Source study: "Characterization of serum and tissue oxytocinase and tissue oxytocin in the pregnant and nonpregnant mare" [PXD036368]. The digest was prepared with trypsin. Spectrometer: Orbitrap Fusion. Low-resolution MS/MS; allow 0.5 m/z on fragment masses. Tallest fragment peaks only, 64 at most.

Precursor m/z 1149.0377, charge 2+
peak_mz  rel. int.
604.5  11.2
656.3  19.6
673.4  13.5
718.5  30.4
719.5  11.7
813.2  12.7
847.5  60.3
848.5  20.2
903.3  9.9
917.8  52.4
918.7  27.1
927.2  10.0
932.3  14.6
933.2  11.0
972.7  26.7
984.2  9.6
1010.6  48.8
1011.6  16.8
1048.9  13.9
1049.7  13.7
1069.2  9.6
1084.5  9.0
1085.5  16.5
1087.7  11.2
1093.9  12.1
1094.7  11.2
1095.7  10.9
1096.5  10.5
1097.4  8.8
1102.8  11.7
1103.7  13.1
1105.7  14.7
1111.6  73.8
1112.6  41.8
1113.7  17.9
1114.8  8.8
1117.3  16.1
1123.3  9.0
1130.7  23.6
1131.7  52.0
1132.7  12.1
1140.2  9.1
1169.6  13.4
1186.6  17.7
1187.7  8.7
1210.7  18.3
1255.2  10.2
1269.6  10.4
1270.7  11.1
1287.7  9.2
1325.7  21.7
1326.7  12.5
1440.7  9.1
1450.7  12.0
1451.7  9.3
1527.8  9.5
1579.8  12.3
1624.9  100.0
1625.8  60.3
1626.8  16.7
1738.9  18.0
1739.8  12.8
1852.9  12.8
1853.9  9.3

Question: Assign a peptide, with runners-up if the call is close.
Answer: ISMINNPSDDVTYENTQISR (prob. 99%)

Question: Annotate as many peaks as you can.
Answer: 604.5 is y5 | 656.3 is b6-NH3 | 673.4 is b6 | 718.5 is y6 | 719.5 is y6 iso1 | 813.2 is y14++ | 847.5 is y7 | 848.5 is y7 iso1 | 927.2 is y16++ | 1010.6 is y8 | 1011.6 is y8 iso1 | 1087.7 is b10 | 1111.6 is y9 | 1112.6 is y9 iso1 | 1140.2 is parent-H2O++ | 1169.6 is b11-NH3 | 1186.6 is b11 | 1187.7 is b11 iso1 | 1210.7 is y10 | 1269.6 is b12-H2O | 1270.7 is b12-NH3 | 1287.7 is b12 | 1325.7 is y11 | 1326.7 is y11 iso1 | 1440.7 is y12 | 1450.7 is b13 | 1451.7 is b13 iso1 | 1527.8 is y13 | 1579.8 is b14 | 1624.9 is y14 | 1625.8 is y14 iso1 | 1738.9 is y15 | 1739.8 is y15 iso1 | 1852.9 is y16 | 1853.9 is y16 iso1

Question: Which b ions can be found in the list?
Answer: b6, b10, b11, b12, b13 and b14.

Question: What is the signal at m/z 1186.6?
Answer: At m/z 1186.6: b11, corresponding to the first 11 residues (ISMINNPSDDV), charge 1+.

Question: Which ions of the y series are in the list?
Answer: y5, y6, y7, y8, y9, y10, y11, y12, y13, y14, y15 and y16.